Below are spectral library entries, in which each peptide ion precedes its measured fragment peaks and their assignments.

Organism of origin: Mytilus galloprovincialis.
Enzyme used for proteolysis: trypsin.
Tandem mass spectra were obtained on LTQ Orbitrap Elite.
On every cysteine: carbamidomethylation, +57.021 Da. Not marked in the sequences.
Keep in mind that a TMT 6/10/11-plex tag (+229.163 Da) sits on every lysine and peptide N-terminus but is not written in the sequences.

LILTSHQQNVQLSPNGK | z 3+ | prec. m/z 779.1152
101.070(9.8) [Q immonium]
110.070(78.7) [H immonium]
197.102(4.8) [internal SH-CO]
197.127(6.0)
212.102(4.7) [internal PN]
225.097(5.6) [internal SH]
230.168(67.1) [whole tag]
240.097(6.1)
243.107(6.2) [internal QN]
248.179(5.5)
251.245(46.0)
253.240(44.7)
253.252(41.8)
255.246(37.1)
255.259(39.9)
257.122(7.8) [internal QQ]
257.253(43.1)
259.260(34.1)
259.273(34.2)
261.267(37.3)
266.123(6.8) [internal HQ]
315.257(14.7) [a1]
342.176(5.5) [internal QNV]
343.251(35.6) [b1]
353.155(6.4) [internal SHQ]
354.139(5.8)
371.166(5.4) [internal QQN]
376.272(12.3) [y1]
433.294(27.8) [y2]
433.784(5.0)
456.335(41.5) [b2]
480.311(6.2)
547.336(14.6) [y3]
558.305(5.2)
567.325(5.1) [b8-NH3^2+]
569.418(40.5) [b3]
609.347(6.2)
627.361(7.0) [y4-NH3]
644.388(100.0) [y4]
651.281(4.7)
651.373(4.7)
652.455(6.8) [b4-H2O]
666.374(11.4)
670.465(57.9) [b4]
682.393(6.6) [b10^2+]
713.473(5.0)
729.504(10.8) [a5]
731.419(60.9) [y5]
739.487(36.4) [b5-H2O]
757.496(85.3) [b5]
844.504(22.2) [y6]
866.561(15.6) [a6]
876.543(14.1) [b6-H2O]
894.553(32.3) [b6]
911.581(13.7)
955.532(10.6) [y7-NH3]
972.558(10.6) [y7]
1022.604(39.0) [b7]
1071.626(5.3) [y8]
1150.670(16.6) [b8]
1264.709(23.9) [b9]
1675.170(4.6)
1913.922(5.5)
1959.151(5.1)
Probability correct: 99%

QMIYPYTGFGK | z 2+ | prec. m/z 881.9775
120.080(2.6) [F immonium]
136.075(10.1) [Y immonium]
173.148(6.5)
175.154(2.9)
186.151(4.6)
188.158(6.2)
217.135(4.4) [internal MI-CO]
229.165(1.8)
230.168(84.1) [whole tag]
233.127(11.8) [internal YP-CO]
245.130(2.5) [internal MI]
247.195(7.2)
248.179(1.7)
251.246(58.6)
255.246(61.6)
255.259(68.4)
257.253(58.5)
257.265(51.0)
259.272(59.9)
260.104(1.5)
261.121(8.6) [internal YP]
261.266(60.4)
330.231(32.1) [a1]
330.268(1.7)
344.158(1.7) [internal PYT-H2O]
351.309(6.2)
357.224(2.5)
358.226(97.7) [b1]
362.169(4.4) [internal PYT]
376.273(10.5) [y1]
399.195(2.0)
401.178(2.8)
405.216(1.6)
407.208(2.2)
419.190(3.4) [internal PYTG]
433.294(19.8) [y2]
461.271(24.9) [a2]
472.239(1.9) [b2-NH3]
489.265(100.0) [b2]
529.224(1.7)
538.262(5.3)
557.328(3.1)
574.354(23.4) [a3]
580.360(8.1) [y3]
585.320(1.9) [b3-NH3]
601.367(3.9)
602.349(57.0) [b3]
637.383(19.2) [y4]
641.288(1.5)
669.289(1.9)
720.415(3.5) [y5-H2O]
737.416(7.6) [a4]
738.428(23.0) [y5]
765.410(20.5) [b4]
841.414(2.5)
843.423(2.9)
901.491(8.9) [y6]
980.524(2.9) [y7-H2O]
997.538(2.8)
998.543(42.1) [y7]
1025.516(2.0) [b6]
1161.605(10.3) [y8]
1274.670(1.5)
1405.711(2.0)
Probability correct: 99%

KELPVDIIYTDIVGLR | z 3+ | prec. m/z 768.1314
110.071(7.8)
116.070(6.5)
136.075(19.6) [Y immonium]
169.133(6.7)
175.119(24.0) [y1]
230.170(27.9) [whole tag]
253.242(33.5)
253.254(35.8)
257.255(33.3)
257.268(28.7)
259.262(34.7)
259.274(36.4)
303.316(6.1)
312.154(13.7) [internal PVD]
344.741(19.0)
358.739(28.7) [b2^2+]
396.874(6.8)
401.282(10.4)
411.894(5.5)
415.958(5.8)
425.239(5.9) [internal LPVD]
427.266(5.5) [y4-NH3]
447.630(5.6)
523.394(6.1)
540.497(5.8)
557.376(37.4) [y5]
558.342(5.5)
563.984(6.3)
587.424(6.5) [b1]
589.172(6.5)
621.662(6.6)
624.857(7.2)
650.885(6.1)
672.398(6.5) [y6]
703.872(7.0)
716.469(14.6) [b2]
773.451(26.4) [y7]
790.651(6.5)
797.866(8.4)
805.456(6.3)
810.147(8.4)
829.549(13.5) [b3]
936.512(31.2) [y8]
950.718(8.1)
952.007(9.0)
983.581(9.7)
989.443(7.4)
1049.598(25.0) [y9]
1091.610(7.3)
1140.689(100.0) [b6]
1162.671(12.6) [y10]
1190.582(7.2)
1277.696(10.8) [y11]
1307.721(9.4)
1345.538(11.8)
1353.742(10.5)
1376.761(10.0) [y12]
1383.537(8.7)
1473.817(20.9) [y13]
1674.507(10.0)
1687.156(10.1)
1703.357(13.3)
1783.648(10.2)
1821.758(10.5)
Probability correct: 99%

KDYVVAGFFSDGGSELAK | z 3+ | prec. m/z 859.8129
110.070(8.1)
120.081(62.5) [F immonium]
136.076(7.7) [Y immonium]
188.161(6.4)
228.134(7.5) [internal VAG]
230.170(72.0) [whole tag]
253.242(39.3)
253.254(51.8)
255.248(68.8)
255.261(100.0)
259.262(47.1)
259.275(50.5)
261.269(69.5)
267.150(7.8)
351.731(27.1) [b2^2+]
376.276(46.6) [y1]
433.264(23.9) [b3^2+]
447.314(48.6) [y2]
468.801(12.4)
482.798(23.2) [b4^2+]
518.334(8.2)
532.331(16.0) [b5^2+]
560.397(23.9) [y3]
689.444(13.6) [y4]
702.456(24.2) [b2]
776.470(8.9) [y5]
790.241(7.8)
833.490(11.1) [y6]
837.529(12.3) [a3]
865.517(16.9) [b3]
890.515(53.5) [y7]
936.589(17.8) [a4]
964.589(44.4) [b4]
1005.539(16.3) [y8]
1043.552(8.6)
1063.649(15.5) [b5]
1092.566(27.7) [y9]
1134.678(8.0)
1191.703(55.7) [b7]
1310.769(8.5)
1675.469(9.4)
1958.235(10.6)
Probability correct: 99%

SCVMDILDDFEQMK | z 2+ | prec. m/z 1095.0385
120.080(3.8) [F immonium]
133.042(1.5) [C(cam) immonium]
173.149(2.1)
176.159(2.1)
186.153(3.3)
188.159(6.1)
201.123(1.6)
230.170(36.5) [whole tag]
235.107(1.3)
247.073(2.2)
248.180(1.2)
251.246(46.1)
255.248(62.9)
255.260(42.7)
257.254(14.9)
257.267(9.6)
259.274(100.0)
260.105(2.3)
289.206(6.3) [a1]
317.202(11.1) [b1]
344.144(2.0) [internal LDD]
346.142(1.2) [internal VMD]
360.157(1.7) [internal MDI]
376.275(11.1) [y1]
378.128(1.7) [internal DDF]
449.237(12.1) [a2]
459.222(1.7) [b2-H2O]
463.214(4.0)
477.231(19.2) [b2]
506.171(1.9) [internal CVMD]
507.315(8.3) [y2]
548.304(13.4) [a3]
576.299(11.8) [b3]
618.345(1.6) [y3-NH3]
635.373(5.9) [y3]
679.345(3.0) [a4]
707.339(6.4) [b4]
750.380(4.0)
764.411(2.4) [y4]
822.366(53.1) [b5]
826.518(1.6)
911.482(5.7) [y5]
935.448(9.1) [b6]
1026.499(1.9) [y6]
1048.525(3.5) [b7]
1163.560(5.2) [b8]
1175.078(1.4)
1205.502(1.2)
1222.472(1.3)
1278.589(4.0) [b9]
1279.577(2.1)
1343.115(1.3)
1367.697(1.3) [y9]
1425.637(2.5) [b10]
1430.719(1.2)
1436.581(1.2)
1468.404(1.3)
1511.443(1.3)
1550.989(1.3)
1554.677(1.2)
1602.003(1.3)
1613.759(1.3) [y11]
1702.856(1.4)
1894.440(1.8)
Probability correct: 99%